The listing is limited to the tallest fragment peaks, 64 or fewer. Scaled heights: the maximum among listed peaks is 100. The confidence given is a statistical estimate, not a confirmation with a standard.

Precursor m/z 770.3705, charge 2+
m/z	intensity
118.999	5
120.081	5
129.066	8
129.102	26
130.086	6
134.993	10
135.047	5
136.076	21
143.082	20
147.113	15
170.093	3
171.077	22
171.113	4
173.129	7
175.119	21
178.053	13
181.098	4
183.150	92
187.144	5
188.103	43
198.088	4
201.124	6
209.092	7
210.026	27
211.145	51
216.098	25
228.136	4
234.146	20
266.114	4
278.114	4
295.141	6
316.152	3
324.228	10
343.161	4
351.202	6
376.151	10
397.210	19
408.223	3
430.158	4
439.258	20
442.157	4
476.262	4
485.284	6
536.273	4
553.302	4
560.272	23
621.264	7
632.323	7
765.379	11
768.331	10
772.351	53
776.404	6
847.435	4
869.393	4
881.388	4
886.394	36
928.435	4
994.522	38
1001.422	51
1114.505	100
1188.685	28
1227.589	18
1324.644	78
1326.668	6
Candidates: {"NTPILDNPDYYSK": 0.99}
Mass error: +0.8 ppm
Bonds covered: 10 of 12
Protein's organism: Saccharomyces cerevisiae
Measured neutral mass: 1538.726 Da
Residues whose order the peaks leave open: N1-T2, P8-D9
Assigned peaks: 147.113 y1; 234.146 y2; 397.210 y3; 560.272 y4; 772.351 y6; 886.394 y7; 1001.422 y8; 1114.505 y9; 1227.589 y10; 1324.644 y11; 216.098 b2; 129.102 y1-H2O; 130.086 y1-NH3; 198.088 b2-H2O; 295.141 b3-H2O; 408.223 b4-H2O; 847.435 b8-H2O; 188.103 a2; 183.150 PI-CO internal; 211.145 PI internal; 324.228 PIL internal; 343.161 LDN internal; 376.151 PDY internal; 439.258 PILD internal; 442.157 DNPD internal; 553.302 PILDN internal; 136.076 imm. Y

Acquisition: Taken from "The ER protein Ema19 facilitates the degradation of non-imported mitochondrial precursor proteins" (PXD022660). Species in the dataset: Chlamydomonas reinhardtii and Saccharomyces cerevisiae. Sample details: material: cell lysate; medium: full medium with 2% glucose; extract: GFP-Trap co-immunoprecipitation, on-bead tryptic digest. Digestion enzyme: trypsin. The mass spectrometer used for acquisition was Q Exactive HF. Where isotope peaks gave a fragment's charge, it was converted to its singly charged m/z.